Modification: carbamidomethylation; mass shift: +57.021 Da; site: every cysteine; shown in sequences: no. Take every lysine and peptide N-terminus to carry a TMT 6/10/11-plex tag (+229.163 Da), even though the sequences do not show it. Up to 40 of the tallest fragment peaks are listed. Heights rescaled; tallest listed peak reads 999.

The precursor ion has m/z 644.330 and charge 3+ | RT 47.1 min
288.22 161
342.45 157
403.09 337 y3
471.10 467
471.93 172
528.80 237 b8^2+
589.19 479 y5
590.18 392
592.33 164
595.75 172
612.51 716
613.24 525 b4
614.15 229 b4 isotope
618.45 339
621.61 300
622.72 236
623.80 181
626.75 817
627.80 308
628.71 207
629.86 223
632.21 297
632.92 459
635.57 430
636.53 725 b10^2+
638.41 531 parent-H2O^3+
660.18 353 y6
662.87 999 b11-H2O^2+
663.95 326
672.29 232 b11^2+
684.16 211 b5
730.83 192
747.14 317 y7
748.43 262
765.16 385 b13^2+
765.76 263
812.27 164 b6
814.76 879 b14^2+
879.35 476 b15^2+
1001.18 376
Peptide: AQALAQEDQSAGEVER 0.90
Calculated monoisotopic mass: 1929.9595 Da
Bonds covered: 10 of 15
From protein: Spectrin beta chain (Sptbn2, Q68FG2)
Location: 1446-1461
Organism: Mus musculus
Neutral mass: 1929.968 Da
Cleavage: one end was not made by the enzyme
Order taken from the database: A1-L4, E7-D8, G12-E13

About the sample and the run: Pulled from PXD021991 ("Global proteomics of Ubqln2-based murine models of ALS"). The study's record names Homo sapiens and Mus musculus. Protease used: trypsin. Fragmentation | CID. Fragment m/z values are accurate only to about 0.5.